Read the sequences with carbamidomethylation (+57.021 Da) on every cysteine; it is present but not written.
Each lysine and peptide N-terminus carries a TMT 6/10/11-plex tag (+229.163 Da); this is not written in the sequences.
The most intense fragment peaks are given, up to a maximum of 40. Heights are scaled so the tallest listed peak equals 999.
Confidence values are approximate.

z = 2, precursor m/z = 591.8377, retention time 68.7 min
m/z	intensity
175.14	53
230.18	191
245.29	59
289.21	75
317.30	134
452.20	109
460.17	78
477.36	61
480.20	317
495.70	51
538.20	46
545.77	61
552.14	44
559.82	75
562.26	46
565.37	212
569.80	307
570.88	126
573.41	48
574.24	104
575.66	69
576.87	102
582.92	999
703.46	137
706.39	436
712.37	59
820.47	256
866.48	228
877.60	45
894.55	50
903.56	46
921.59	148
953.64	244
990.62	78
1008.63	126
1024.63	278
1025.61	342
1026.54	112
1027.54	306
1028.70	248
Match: SYLINTSR
Est. probability: 0.99
Could also be: nothing close
Calculated mass: 1181.6607 Da
Mass error: +0.1 ppm
Share of listed intensity explained: 58%
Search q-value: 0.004
Protein: Phosphoglycerate dehydrogenase (PAPYR_6384, A0ABQ8UHT1)
Location: 251-258
Termini: one end was not made by the enzyme
Order not fixed by the main ion series: none
What each peak is:
175.14	53	y1+
230.18	191	y4-H2O++
245.29	59	y2-NH3+
289.21	75	a1+
317.30	134	b1+
452.20	109	a2+
460.17	78	y4-NH3+
477.36	61	y4+
480.20	317	b2+
495.70	51	unassigned
538.20	46	unassigned
545.77	61	unassigned
552.14	44	unassigned
559.82	75	unassigned
562.26	46	unassigned
565.37	212	a3+
569.80	307	unassigned
570.88	126	unassigned
573.41	48	y5-NH3+
574.24	104	unassigned
575.66	69	unassigned
576.87	102	unassigned
582.92	999	parent-H2O++
703.46	137	y6+
706.39	436	b4+
712.37	59	unassigned
820.47	256	b5+
866.48	228	y7+
877.60	45	unassigned
894.55	50	unassigned
903.56	46	b6-H2O+
921.59	148	b6+
953.64	244	unassigned
990.62	78	b7-H2O+
1008.63	126	b7+
1024.63	278	unassigned
1025.61	342	unassigned
1026.54	112	unassigned
1027.54	306	unassigned
1028.70	248	unassigned

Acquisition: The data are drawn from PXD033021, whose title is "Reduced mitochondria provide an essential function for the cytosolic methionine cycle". Sample origin: Paratrimastix pyriformis. Sample details: material: cells; tmt channels: differential centrifugation subcellular fractions (LOPIT). Digestion protease: trypsin. Which instrument and fragmentation? Orbitrap Fusion and CID. Expect fragment mass errors of up to 0.5 m/z.